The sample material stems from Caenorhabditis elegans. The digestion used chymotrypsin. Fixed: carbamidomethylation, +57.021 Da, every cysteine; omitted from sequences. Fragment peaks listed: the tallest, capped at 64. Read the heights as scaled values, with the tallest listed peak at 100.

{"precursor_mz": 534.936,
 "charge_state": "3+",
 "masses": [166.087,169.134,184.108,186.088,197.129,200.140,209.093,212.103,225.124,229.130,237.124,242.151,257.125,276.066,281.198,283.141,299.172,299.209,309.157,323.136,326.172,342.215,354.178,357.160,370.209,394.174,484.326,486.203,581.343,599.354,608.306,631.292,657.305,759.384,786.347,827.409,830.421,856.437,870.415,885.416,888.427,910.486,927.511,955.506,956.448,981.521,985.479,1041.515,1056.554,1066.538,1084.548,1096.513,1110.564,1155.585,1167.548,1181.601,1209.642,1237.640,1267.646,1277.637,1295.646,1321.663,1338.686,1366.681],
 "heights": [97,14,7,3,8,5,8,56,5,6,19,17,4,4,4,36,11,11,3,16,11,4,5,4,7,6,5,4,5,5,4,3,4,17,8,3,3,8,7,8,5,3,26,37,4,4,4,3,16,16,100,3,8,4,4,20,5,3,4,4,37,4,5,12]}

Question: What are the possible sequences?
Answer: KAVGKDCPVEPNAAF (99%)

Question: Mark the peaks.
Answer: y1 (166.09), y2 (237.12), b2 (200.14), b3 (299.21), b5 (484.33), b6 (599.35), b7 (759.38), b8 (856.44), b9 (955.51), b10 (1084.55), b11 (1181.60), b12 (1295.65), b13 (1366.68), b3-H2O (281.20), b6-H2O (581.34), b10-H2O (1066.54), b12-H2O (1277.64), a9 (927.51), a10 (1056.55), a12 (1267.65), a13 (1338.69), internal PV-CO (169.13), internal PN-CO (184.11), internal NA (186.09), internal PV (197.13), internal PN (212.10), internal NAA (257.13), internal DC (276.07), internal PNA (283.14), internal PVE (326.17), internal PNAA (354.18), internal CPV (357.16), internal CPVE (486.20), internal PVEPNA (608.31)